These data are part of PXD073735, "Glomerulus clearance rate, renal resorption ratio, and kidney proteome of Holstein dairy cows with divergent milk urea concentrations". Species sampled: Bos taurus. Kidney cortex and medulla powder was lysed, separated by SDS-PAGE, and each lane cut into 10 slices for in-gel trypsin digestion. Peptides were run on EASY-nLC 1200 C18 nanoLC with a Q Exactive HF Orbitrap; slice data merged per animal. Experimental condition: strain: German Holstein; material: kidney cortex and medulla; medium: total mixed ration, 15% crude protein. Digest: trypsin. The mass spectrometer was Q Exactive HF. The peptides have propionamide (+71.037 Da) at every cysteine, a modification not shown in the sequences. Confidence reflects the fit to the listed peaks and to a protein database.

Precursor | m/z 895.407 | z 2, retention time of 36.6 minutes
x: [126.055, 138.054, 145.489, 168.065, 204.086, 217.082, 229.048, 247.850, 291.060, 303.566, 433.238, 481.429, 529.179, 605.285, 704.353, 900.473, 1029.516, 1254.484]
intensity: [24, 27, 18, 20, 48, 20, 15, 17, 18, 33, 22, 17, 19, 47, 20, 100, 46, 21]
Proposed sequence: ENTDSDVEPVVGDGASAK, 90%
Monoisotopic mass: 1788.8014 Da
Bonds covered: 5 of 17
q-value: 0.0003
Measured neutral mass: 1788.799 Da
Stretches of unproven order: E1-V7, P9-V10, G12-D13, G14-K18
Peak assignments:
217.082,internal-TD
433.238,y5
605.285,y7
704.353,y8
900.473,y10
1029.516,y11